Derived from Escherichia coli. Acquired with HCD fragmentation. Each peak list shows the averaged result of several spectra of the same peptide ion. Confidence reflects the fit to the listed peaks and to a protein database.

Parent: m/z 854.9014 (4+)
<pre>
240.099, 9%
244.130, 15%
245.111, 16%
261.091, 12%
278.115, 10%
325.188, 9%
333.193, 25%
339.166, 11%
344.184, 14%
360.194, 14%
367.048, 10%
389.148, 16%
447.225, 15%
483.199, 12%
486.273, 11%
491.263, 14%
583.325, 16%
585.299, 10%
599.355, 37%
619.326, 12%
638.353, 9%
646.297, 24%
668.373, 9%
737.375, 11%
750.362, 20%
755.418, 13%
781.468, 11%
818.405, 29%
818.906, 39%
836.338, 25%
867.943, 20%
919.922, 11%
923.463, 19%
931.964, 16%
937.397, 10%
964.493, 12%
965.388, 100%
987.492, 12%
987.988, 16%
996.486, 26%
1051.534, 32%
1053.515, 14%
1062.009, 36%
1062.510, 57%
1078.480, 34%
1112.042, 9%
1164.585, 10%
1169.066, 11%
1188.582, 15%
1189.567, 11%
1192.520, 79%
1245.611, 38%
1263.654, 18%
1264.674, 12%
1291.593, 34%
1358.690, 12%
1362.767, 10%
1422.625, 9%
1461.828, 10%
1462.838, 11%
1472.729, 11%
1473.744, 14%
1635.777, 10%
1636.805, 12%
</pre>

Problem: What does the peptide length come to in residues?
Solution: 28 residues.

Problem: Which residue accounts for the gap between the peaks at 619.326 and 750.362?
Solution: A residue mass of 131.040, that of methionine (M), matches the observed gap of 131.036.

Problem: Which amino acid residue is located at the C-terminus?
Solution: Residue: lysine (K).

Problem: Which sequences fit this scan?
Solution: {"RLDTLC(+57.02)E(+79.97)LNVMEQVYNLGHSTIMQSAWK": "almost certain"}

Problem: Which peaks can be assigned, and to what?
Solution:
333.19  y2
389.15  internal-MEQ
486.27  b4
491.26  y4
599.36  b5
619.33  y5
750.36  y6
818.41  y14 2+
818.91  y14 2+ iso1
867.94  y15 2+
923.46  y16-NH3 2+
931.96  y16 2+
964.49  y8
987.49  y17-H2O 2+
987.99  y17-NH3 2+
996.49  y17 2+
1051.53  y9
1062.01  y18 2+
1062.51  y18 2+ iso1
1188.58  y10
1189.57  y10 iso1
1245.61  y11
1358.69  y12
1472.73  y13
1473.74  y13 iso1
1635.78  y14
1636.81  y14 iso1

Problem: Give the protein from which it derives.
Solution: Carbonic anhydrase 2 (can, P61517), residues 142 to 169.

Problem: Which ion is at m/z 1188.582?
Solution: The peak at m/z 1188.582 belongs to y10, i.e. the last 10 residues (HSTIMQSAWK), charge 1+.

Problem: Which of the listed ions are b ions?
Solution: b4 and b5.

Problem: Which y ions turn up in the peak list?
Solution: y2, y4, y5, y6, y8, y9, y10, y11, y12, y13, y14, y15, y16, y17 and y18.